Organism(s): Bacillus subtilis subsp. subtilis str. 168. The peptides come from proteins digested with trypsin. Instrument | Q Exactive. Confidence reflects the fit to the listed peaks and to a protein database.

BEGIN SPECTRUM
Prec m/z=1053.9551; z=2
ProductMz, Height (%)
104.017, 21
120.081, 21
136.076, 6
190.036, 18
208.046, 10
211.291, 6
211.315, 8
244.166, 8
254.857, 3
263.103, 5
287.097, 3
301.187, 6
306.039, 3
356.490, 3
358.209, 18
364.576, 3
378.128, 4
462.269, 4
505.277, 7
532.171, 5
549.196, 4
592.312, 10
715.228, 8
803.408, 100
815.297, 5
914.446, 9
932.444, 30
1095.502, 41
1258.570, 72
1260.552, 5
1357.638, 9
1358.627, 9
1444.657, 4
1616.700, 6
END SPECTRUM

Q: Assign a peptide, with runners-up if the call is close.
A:
1) FDDNGGGSVYYEPNSFGGPK | 99%

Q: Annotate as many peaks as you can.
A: 803.408 y(8) | 1258.570 y(11) | 1095.502 y(10) | 932.444 y(9) | 120.081 Imm-F | 358.209 y(4) | 592.312 y(6) | 914.446 y(9)-H2O | 1357.638 y(12) | 244.166 y(2) | 505.277 y(5) | 301.187 y(3) | 136.076 Imm-Y | 532.171 b(5)-NH3 | 263.103 b(2) | 1444.657 y(13) | 549.196 b(5) | 378.128 b(3) | 287.097 int. DNG